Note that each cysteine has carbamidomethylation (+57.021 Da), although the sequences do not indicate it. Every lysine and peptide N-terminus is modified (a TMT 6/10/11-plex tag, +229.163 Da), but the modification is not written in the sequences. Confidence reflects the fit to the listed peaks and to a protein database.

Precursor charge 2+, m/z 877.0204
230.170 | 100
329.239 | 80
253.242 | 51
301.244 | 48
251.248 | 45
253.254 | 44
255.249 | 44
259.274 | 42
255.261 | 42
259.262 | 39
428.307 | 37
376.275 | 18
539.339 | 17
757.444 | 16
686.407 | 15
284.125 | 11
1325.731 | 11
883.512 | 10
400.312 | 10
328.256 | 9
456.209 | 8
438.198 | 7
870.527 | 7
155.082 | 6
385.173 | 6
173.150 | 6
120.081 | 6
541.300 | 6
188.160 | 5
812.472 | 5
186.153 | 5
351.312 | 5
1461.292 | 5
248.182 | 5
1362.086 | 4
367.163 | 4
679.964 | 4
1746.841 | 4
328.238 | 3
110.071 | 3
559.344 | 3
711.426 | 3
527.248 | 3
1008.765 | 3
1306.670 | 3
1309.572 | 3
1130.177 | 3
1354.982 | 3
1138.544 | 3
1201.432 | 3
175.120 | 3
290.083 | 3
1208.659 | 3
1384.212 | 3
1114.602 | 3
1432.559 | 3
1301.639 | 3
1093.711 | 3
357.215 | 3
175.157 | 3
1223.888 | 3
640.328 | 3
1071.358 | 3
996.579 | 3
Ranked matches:
1) VVPGETALAFYK	confident, 99%
Modified residues: only the fixed ones | Theoretical neutral mass: 1752.0228 Da | Precursor mass error: +2.0 ppm | Backbone bonds with an ion: 9 of 11 | Protein match: Cytochrome c oxidase assembly protein COX11, mitochondrial (MGAL_10B058512, A0A8B6FTY4) | Taxon: Mytilus galloprovincialis | Observed mass: 1752.026 Da
What each peak is: 376.275 y_1, 539.339 y_2, 686.407 y_3, 757.444 y_4, 870.527 y_5, 1325.731 y_10, 329.239 b_1, 428.307 b_2, 711.426 b_5, 812.472 b_6, 883.512 b_7, 301.244 a_1, 400.312 a_2, 284.125 internal PGE, 357.215 internal TALA, 385.173 internal PGET, 456.209 internal PGETA, 120.081 imm F, 230.170 tag ion

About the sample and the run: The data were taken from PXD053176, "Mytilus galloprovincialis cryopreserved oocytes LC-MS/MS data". organism=Mytilus galloprovincialis. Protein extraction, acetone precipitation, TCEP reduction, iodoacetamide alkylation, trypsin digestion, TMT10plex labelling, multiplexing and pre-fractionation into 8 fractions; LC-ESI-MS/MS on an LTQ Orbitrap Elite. The sample: material: oocytes; multiplexed conditions: seawater control, DMSO 1.5 M, ethylene glycol 1.5 M, each cryoprotectant with flash freezing or monitored slow freezing; fraction: 6. The peptides result from digestion with trypsin. MS/MS acquired on LTQ Orbitrap Elite.